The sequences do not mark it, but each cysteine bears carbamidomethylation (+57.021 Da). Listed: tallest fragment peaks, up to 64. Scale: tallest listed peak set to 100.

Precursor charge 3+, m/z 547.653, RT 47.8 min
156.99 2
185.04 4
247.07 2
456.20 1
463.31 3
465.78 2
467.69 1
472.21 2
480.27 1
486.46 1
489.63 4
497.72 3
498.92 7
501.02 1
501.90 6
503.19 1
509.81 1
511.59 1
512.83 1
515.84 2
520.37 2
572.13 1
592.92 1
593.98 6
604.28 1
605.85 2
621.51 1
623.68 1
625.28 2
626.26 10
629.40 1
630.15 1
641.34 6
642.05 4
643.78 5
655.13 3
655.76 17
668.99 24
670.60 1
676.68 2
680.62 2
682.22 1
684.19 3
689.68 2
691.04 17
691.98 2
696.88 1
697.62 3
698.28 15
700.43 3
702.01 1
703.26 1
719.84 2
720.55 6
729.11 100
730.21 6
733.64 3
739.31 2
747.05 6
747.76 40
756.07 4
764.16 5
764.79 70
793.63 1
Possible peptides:
1) IAGNVSARKRVEIVE - 0.99
Bonds covered: 7 of 14; From protein: Large ribosomal subunit protein eL32A (rpl3202, P79015); Taxon: Schizosaccharomyces pombe; Residues the ladder does not order: N4-V5, S6-E12
Labelled peaks: 593.98: y10++; 700.43: y12++; 729.11: y13++; 764.79: y14++; 185.04: b2; 641.34: b12++; 698.28: b13++; 747.76: b14++

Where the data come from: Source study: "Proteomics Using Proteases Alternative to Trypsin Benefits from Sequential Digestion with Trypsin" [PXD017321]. Derived from Schizosaccharomyces pombe OY26. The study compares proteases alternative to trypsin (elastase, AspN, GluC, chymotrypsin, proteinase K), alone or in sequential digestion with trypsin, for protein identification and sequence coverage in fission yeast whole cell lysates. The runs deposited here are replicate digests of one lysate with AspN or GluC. Recorded for this sample: strain: oy26; material: whole cell lysate; extract: in-gel digest with GluC. Digested with Glu-C. The mass spectrometer used was LTQ Orbitrap Elite, with CID as the fragmentation method. Fragment masses are of low resolution, good to about 0.5 m/z.